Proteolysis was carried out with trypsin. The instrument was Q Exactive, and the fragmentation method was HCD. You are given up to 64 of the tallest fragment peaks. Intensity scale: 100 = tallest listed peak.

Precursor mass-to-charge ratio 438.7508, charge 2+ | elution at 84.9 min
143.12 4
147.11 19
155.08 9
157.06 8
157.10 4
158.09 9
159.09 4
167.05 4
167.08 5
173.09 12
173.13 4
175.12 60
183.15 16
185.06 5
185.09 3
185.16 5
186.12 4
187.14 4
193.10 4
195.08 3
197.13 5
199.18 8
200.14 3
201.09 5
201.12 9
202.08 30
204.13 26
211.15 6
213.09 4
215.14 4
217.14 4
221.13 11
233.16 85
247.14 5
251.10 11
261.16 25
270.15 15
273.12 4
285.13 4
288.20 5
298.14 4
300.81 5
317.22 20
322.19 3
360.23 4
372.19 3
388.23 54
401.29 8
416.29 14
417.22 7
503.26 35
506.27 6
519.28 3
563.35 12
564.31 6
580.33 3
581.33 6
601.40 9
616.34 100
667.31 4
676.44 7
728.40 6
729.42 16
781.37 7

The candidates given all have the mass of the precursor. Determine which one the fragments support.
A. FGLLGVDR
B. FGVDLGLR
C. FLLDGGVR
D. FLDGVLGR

C, that is, FLLDGGVR. The number of matched b and y ions is 2 for A, 3 for B, 6 for C and 4 for D.

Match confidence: 0.99
Peak identities: y1 175.12, y4 388.23, y5 503.26, y6 616.34, y7 729.42, b2 261.16, y1-NH3 158.09, a2 233.16, internal GV 157.10